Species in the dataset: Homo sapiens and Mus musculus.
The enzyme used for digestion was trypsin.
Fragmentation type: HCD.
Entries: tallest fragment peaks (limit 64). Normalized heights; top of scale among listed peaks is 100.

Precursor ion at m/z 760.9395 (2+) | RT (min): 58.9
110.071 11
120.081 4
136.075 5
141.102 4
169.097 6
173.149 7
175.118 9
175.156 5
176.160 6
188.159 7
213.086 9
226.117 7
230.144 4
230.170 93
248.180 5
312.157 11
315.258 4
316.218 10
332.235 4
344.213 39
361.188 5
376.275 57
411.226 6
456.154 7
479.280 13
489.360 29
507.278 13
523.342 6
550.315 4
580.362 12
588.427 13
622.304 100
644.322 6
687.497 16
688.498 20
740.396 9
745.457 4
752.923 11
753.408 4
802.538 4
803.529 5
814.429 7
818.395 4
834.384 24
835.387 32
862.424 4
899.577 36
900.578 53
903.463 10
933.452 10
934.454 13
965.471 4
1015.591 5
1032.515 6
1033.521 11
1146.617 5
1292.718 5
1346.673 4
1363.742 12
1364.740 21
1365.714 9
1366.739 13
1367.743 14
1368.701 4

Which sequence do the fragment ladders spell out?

Given a precursor m/z of 760.9395 and a charge of 2+, the neutral mass equals 1519.864 Da.

For the y series, read from the C-terminus and start from water plus a proton (19.018):
y1 376.275: +357.257 = K(+229.16)
y2 489.360: +113.085 = L/I
y3 588.427: +99.067 = V
y4 687.497: +99.070 = V
y6 899.577: +212.080 = a gap consistent with D + P
MH+ minus the last y ion: 621.29 = a gap, not read here

Beginning at a proton (1.007), read the b ions from the N-terminus:
b1 344.213: +343.206 = N with the terminal +229.16
b2 507.278: +163.065 = Y
b3 622.304: +115.026 = D
b5 834.384: +212.080 = a gap consistent with D + P
b6 933.452: +99.068 = V
b7 1032.515: +99.063 = V
Taking water and the last b ion from MH+ leaves 470.35 = a gap consistent with K(+229.16) + L/I

Putting the steps together: [+229.1629]-NYD{212.080}VVLK[+229.1629]. This is not a full sequence. Mass does not tell L from I, so L stands for either.

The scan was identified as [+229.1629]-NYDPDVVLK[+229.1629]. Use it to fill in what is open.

212.080 = PD (calculated 212.080)
Calculated mass 1519.865 Da; observed 1519.864 Da.

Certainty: 99%
Peak annotations: {"136.075": "imm. Y", "213.086": "DP internal", "230.170": "tag ion", "312.157": "PDV internal", "316.218": "a1", "344.213": "b1", "376.275": "y1", "411.226": "PDVV internal", "479.280": "a2", "489.360": "y2", "507.278": "b2", "588.427": "y3", "622.304": "b3", "687.497": "y4", "834.384": "b5", "899.577": "y6", "933.452": "b6", "1032.515": "b7"}